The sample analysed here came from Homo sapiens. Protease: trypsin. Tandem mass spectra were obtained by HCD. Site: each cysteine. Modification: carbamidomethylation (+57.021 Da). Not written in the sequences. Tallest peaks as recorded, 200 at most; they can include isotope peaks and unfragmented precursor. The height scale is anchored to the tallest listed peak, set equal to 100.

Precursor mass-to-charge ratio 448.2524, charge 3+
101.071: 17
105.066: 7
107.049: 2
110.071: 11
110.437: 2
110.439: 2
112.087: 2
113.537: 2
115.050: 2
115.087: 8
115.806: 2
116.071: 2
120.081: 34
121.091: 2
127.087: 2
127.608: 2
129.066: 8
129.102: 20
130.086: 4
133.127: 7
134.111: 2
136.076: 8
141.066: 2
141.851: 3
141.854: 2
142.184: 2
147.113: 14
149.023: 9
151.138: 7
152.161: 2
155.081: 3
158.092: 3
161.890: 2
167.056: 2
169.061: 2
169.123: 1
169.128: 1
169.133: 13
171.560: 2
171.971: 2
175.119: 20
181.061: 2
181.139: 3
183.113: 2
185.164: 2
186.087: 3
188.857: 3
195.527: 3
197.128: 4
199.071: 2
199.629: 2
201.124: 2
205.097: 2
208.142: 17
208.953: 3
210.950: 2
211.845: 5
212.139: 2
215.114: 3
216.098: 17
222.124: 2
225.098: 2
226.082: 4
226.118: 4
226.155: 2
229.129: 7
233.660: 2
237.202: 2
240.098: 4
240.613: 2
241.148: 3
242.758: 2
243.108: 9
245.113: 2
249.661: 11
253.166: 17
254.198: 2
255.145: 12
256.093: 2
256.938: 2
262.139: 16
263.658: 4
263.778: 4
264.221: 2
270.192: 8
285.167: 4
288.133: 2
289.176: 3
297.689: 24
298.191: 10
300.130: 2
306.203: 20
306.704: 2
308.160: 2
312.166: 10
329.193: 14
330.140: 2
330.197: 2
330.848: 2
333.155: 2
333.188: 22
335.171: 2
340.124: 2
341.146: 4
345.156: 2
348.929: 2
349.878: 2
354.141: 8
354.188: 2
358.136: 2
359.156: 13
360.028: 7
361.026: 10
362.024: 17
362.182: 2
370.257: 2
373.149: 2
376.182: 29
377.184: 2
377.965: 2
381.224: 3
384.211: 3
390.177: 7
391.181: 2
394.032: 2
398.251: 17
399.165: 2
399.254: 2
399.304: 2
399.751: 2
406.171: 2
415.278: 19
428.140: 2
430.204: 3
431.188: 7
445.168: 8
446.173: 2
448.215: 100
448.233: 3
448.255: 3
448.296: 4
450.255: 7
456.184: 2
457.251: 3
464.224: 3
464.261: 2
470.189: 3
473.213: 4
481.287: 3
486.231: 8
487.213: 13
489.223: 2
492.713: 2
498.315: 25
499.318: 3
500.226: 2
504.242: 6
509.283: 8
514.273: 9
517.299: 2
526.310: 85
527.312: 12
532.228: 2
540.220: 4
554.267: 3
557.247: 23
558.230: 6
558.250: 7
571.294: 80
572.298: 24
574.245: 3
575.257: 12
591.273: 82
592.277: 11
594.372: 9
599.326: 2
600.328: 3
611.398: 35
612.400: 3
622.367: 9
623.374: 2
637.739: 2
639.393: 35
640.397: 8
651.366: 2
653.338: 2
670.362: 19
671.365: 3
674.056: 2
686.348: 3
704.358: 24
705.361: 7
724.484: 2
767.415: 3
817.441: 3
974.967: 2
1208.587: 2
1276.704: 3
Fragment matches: 147.113 [y(1)], 262.139 [y(2)], 376.182 [y(3)], 504.242 [y(4)], 591.273 [y(5)], 704.358 [y(6)], 817.441 [y(7)], 270.192 [b(2)], 398.251 [b(3)], 199.629 [b(3) 2+], 526.310 [b(4)], 263.658 [b(4) 2+], 639.393 [b(5)], 129.102 [y(1)-H2O], 130.086 [y(1)-NH3], 245.113 [y(2)-NH3], 359.156 [y(3)-NH3], 486.231 [y(4)-H2O], 487.213 [y(4)-NH3], 574.245 [y(5)-NH3], 686.348 [y(6)-H2O], 253.166 [b(2)-NH3], 127.087 [b(2)-NH3 2+], 381.224 [b(3)-NH3], 509.283 [b(4)-NH3], 255.145 [b(4)-NH3 2+], 622.367 [b(5)-NH3], 370.257 [a(3)], 498.315 [a(4)], 611.398 [a(5)], 448.255 [parent 3+], 330.140 [int(SQN)], 358.136 [int(QND)], 445.168 [int(SQND)], 101.071 [imm(Q)], 112.087 [imm(R-NH3)], 377.184 [y(3) iso1], 399.254 [b(3) iso1], 446.173 [int(SQND) iso1], 499.318 [a(4) iso1], 527.312 [b(4) iso1], 592.277 [y(5) iso1], 612.400 [a(5) iso1], 623.374 [b(5)-NH3 iso1], 640.397 [b(5) iso1], 705.361 [y(6) iso1]
Best match: LRQQLLSQNDK, probability 99%
PTMs: none
Molecular formula: C56H99N19O19
Calculated monoisotopic mass: 1341.7365 Da
Backbone bonds with an ion: 9 of 10
From protein: CDK5 regulatory subunit-associated protein 2 (CDK5RAP2, Q96SN8)
Species: Homo sapiens
Observed mass: 1341.735 Da
Order not shown by the fragments: L1-R2
Looks chimeric with: FGQGGAGPVGGQGPR, charge 3, m/z 447.89; its peaks: 175.119 [y(1)], 205.097 [b(2)], 329.193 [y(3)], 333.155 [b(3)], 390.177 [b(4)], 457.251 [y(4)], 514.273 [y(5)], 571.294 [y(6)], 575.257 [b(7)], 670.362 [y(7)], 767.415 [y(8)]